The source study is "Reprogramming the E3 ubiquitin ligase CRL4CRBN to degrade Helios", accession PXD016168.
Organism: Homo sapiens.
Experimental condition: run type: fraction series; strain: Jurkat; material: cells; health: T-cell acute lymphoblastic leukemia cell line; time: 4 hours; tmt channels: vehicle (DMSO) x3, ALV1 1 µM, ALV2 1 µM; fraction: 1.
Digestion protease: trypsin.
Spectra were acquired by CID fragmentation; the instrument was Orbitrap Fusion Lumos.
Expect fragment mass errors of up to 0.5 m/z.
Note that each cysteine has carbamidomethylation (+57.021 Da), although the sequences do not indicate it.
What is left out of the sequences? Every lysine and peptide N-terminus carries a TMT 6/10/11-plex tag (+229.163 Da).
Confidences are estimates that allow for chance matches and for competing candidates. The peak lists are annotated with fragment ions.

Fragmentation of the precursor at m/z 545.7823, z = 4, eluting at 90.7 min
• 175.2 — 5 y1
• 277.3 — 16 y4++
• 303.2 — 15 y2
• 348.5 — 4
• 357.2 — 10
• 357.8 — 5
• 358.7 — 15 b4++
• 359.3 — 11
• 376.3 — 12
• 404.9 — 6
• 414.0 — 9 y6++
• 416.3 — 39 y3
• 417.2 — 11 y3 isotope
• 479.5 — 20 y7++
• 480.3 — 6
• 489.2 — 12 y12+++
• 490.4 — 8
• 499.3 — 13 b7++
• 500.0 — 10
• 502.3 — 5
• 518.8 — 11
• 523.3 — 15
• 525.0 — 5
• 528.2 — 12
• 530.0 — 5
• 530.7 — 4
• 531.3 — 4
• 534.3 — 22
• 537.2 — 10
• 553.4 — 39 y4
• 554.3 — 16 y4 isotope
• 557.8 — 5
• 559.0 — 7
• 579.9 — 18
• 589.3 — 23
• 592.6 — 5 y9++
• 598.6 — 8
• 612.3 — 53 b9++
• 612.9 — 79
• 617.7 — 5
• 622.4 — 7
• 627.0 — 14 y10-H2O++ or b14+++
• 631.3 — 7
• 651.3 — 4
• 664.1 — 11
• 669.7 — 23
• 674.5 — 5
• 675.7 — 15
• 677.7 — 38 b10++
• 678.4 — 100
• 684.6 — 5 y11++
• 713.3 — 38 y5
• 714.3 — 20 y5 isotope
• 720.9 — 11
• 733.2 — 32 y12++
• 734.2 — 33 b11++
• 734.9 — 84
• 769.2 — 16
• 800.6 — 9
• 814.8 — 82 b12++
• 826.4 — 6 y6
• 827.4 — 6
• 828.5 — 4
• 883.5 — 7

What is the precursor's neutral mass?
Result 2179.100 Da; calc: (m/z − 1.00728) × 4.

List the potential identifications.
SGWRPPSPEMLCHLQR [confident, 99%]

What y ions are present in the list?
y1, y2, y3, y4, y5, y6, y7, y9, y11 and y12.